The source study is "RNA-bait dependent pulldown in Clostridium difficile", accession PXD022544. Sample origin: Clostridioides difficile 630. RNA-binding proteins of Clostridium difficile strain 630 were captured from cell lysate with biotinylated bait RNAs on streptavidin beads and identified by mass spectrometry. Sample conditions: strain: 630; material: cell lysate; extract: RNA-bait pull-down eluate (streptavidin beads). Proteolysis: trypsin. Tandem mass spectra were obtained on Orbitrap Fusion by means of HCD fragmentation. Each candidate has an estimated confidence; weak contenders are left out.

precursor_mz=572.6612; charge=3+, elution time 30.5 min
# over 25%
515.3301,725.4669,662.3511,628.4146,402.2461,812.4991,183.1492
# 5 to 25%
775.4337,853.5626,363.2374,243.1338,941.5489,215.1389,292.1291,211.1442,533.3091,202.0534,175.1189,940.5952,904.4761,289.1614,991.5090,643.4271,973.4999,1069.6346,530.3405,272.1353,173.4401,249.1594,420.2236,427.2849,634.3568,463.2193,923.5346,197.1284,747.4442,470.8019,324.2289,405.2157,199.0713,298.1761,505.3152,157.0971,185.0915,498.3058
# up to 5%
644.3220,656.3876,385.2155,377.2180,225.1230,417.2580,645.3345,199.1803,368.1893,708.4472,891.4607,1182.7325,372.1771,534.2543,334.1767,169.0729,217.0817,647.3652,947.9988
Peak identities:
157.0971,internal SP-CO
175.1189,y1
183.1492,internal PI-CO
185.0915,internal SP
199.0713,internal ES-H2O
211.1442,internal PI
215.1389,internal IE-CO
217.0817,internal ES
225.1230,internal IE-H2O
243.1338,internal IE
272.1353,y2-NH3
289.1614,y2
292.1291,internal AGY
298.1761,internal SPI
324.2289,internal PII
334.1767,internal GYI
363.2374,y6(2+)
372.1771,internal EIE
385.2155,y3-NH3
402.2461,y3
405.2157,internal AGYI
420.2236,b4
463.2193,internal GYIE
498.3058,y4-NH3
505.3152,a5
515.3301,y4
533.3091,b5
628.4146,y5
634.3568,a6
662.3511,b6
708.4472,y6-NH3
725.4669,y6
747.4442,a7
775.4337,b7
812.4991,y7
904.4761,b8
923.5346,y8-H2O
941.5489,y8
973.4999,b9-H2O
991.5090,b9
Peptide candidates:
1. KAGYIEIESPIILNR	near certain
Elemental formula: C78H130N20O23
Mass error: +0.0 ppm
Intensity explained: 81%
Bond coverage: 11 of 14
Taxon: Clostridioides difficile
Neutral mass: 1714.962 Da